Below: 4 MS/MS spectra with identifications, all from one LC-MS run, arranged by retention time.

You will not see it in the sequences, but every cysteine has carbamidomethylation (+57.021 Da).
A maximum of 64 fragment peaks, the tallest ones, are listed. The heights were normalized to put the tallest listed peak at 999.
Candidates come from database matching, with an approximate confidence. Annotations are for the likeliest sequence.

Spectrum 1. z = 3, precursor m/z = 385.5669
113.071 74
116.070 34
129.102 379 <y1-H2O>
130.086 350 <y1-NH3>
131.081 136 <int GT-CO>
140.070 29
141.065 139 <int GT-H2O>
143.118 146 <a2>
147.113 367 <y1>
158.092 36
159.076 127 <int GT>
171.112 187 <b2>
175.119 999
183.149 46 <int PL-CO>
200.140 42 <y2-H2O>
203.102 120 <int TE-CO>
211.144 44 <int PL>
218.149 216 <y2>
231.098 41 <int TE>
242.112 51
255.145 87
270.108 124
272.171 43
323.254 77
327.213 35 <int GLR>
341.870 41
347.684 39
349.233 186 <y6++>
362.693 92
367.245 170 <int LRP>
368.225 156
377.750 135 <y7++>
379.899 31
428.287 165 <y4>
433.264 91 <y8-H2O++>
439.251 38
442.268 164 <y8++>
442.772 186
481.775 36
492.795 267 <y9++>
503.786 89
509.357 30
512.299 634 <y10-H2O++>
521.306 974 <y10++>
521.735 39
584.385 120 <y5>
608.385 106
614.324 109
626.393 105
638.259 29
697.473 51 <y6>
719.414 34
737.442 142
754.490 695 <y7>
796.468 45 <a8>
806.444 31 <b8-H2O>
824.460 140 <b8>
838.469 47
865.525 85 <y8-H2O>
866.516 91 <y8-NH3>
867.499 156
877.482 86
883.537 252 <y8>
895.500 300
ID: LGTEGLRPLAK
Estimated confidence: confident, 99%
Chemical formula: C51H91N15O15
Precursor error: -2.6 ppm
Share of listed intensity explained: 66%

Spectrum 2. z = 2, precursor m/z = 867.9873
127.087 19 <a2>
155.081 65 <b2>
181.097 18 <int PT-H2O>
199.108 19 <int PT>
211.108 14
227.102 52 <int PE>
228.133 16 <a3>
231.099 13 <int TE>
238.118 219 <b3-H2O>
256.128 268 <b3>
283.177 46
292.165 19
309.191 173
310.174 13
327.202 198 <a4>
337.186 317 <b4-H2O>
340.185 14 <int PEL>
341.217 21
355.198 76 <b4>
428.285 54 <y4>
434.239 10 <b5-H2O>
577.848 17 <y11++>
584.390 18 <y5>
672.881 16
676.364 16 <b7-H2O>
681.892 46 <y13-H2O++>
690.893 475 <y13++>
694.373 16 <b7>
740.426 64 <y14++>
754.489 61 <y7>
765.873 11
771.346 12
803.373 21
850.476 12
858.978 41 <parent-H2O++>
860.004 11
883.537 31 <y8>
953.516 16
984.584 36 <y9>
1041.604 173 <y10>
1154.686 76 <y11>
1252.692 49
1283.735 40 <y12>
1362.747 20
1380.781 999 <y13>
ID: GPTVPELGTEGLRPLAK
Estimated confidence: confident, 99%
Chemical formula: C77H131N21O24
Precursor error: -4.3 ppm
Share of listed intensity explained: 88%

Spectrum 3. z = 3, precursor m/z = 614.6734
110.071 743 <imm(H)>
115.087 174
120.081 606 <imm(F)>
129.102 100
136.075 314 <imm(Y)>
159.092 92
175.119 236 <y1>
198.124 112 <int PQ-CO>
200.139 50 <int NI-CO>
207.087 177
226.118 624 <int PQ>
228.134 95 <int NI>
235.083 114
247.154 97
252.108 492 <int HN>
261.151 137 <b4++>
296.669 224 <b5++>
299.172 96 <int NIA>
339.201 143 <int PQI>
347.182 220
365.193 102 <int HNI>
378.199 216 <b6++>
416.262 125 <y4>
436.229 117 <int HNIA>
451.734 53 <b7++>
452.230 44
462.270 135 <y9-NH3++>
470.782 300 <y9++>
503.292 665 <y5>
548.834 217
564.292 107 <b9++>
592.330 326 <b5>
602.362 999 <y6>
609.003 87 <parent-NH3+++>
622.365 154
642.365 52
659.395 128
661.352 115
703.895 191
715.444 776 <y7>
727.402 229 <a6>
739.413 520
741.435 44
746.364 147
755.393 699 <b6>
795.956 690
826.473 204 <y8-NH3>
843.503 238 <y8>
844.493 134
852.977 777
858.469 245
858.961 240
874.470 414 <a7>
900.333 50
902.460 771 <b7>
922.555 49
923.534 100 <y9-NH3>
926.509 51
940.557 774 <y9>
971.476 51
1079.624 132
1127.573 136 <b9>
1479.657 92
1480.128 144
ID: RHNIAYFPQIVSVAAR
Estimated confidence: confident, 99%
Chemical formula: C84H132N26O21
Precursor error: -4.2 ppm
Share of listed intensity explained: 69%

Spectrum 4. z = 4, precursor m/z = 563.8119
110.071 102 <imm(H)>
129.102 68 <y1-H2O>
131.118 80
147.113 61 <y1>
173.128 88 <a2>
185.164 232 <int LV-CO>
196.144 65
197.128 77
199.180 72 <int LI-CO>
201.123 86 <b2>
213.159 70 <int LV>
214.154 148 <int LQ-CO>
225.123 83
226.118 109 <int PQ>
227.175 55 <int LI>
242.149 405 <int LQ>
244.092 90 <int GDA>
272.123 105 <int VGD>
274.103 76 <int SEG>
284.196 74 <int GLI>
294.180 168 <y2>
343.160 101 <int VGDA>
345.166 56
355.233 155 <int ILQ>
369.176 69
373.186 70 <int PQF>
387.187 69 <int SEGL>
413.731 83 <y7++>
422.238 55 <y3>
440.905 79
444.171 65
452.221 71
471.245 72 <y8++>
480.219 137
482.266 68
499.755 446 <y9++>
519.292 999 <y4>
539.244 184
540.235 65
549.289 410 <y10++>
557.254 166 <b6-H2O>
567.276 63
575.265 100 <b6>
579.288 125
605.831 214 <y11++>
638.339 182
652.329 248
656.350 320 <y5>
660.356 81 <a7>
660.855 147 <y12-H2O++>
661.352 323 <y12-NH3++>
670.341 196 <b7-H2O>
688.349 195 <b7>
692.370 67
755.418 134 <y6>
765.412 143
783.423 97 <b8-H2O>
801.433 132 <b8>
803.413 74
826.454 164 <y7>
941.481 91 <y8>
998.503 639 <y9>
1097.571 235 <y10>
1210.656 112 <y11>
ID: LSTSEGLILQLVGDAVHPQFK
Estimated confidence: confident, 99%
Chemical formula: C102H166N26O31
Precursor error: -1.2 ppm
Share of listed intensity explained: 80%

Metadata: In terms of species, the sample is from Homo sapiens. Fragmented using HCD.